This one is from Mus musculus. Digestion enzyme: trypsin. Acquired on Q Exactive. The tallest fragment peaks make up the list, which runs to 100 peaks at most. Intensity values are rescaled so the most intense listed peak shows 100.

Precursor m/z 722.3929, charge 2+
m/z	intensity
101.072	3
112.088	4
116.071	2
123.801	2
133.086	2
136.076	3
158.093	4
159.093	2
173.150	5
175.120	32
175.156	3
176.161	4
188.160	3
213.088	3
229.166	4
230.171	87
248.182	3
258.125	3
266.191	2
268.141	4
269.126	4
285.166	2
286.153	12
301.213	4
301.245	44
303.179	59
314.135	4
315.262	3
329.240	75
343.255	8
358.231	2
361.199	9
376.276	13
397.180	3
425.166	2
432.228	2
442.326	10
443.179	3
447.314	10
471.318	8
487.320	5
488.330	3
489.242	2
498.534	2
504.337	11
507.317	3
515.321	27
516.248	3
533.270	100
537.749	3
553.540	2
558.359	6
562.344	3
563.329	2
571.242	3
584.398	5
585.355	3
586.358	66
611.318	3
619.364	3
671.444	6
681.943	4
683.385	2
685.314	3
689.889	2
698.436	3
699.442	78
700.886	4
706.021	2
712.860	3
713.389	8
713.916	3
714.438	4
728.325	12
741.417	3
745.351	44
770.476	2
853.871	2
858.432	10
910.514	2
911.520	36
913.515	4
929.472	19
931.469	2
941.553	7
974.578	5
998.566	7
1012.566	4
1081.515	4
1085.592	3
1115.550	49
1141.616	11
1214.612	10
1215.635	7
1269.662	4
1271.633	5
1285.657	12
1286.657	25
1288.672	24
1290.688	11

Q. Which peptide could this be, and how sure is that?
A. [TMT6plex]-VWAIPDTEQR - high, 99%

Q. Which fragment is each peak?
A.
ion	m/z
y1	175.12
y2	303.18
y4	533.27
y6	745.35
y7	858.43
y8	929.47
y9	1115.55
b1	329.24
b2	515.32
b3	586.36
b4	699.44
b6	911.52
b7	1012.57
b8	1141.62
b9	1269.66
y1-NH3	158.09
y2-H2O	285.17
y2-NH3	286.15
y4-NH3	516.25
y6-NH3	728.33
a1	301.25
a2	487.32
a3	558.36
a4	671.44
precursor-H2O 2+	713.39
PD internal	213.09
WA internal	258.13
PDT internal	314.14
PDTE internal	443.18
PDTEQ internal	571.24
imm Q	101.07
imm R-NH3	112.09
imm W	159.09
intact tag	230.17
Likely also present: [TMT6plex]-LQLEIDQK[TMT6plex], charge 2, m/z 722.94; its peaks: y1 376.28, b2 471.32, y2 504.34, b3 584.40, y3 619.36, b6 941.55, y6 974.58